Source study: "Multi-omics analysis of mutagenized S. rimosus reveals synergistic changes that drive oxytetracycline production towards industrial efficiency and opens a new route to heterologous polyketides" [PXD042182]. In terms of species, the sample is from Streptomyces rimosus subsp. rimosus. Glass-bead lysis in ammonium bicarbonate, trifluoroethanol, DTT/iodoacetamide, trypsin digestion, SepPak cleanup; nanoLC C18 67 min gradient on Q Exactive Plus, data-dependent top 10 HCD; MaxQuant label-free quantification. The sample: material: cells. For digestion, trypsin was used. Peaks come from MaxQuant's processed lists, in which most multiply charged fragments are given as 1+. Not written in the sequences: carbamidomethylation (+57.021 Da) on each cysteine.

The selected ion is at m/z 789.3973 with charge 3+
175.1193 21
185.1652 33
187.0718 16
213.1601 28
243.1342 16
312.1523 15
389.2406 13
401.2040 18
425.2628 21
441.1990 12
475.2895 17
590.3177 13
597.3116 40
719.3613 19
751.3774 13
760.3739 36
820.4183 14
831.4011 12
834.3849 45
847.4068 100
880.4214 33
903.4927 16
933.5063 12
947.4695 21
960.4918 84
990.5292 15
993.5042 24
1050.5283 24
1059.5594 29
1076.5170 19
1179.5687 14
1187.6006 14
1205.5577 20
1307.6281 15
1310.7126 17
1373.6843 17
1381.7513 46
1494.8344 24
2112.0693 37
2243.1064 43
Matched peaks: y1 +R at 175.1193 | y3 +LH at 425.2628 | y5 +GD at 597.3116 | y6 +Y at 760.3739 | y7 +S at 847.4068 | y8 +L at 960.4918 | y9 +V at 1059.5594 | y12 +GEQ at 1373.6843 | b7 at 751.3774 | b8 +E at 880.4214 | b9 +L at 993.5042 | b10 +G at 1050.5283 | b11 +E at 1179.5687 | b12 +Q at 1307.6281 | internal VL-CO at 185.1652 | internal DA at 187.0718 | internal VL at 213.1601 | internal LE at 243.1342
Ranking:
#1 WPDAPALELGEQVLSYGDLHR 98%
Mods: none | Monoisotopic mass: 2365.1703 Da | Mass error: -0.1 ppm | Cleavages seen: 12 of 20 | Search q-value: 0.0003 | Measured neutral mass: 2365.170 Da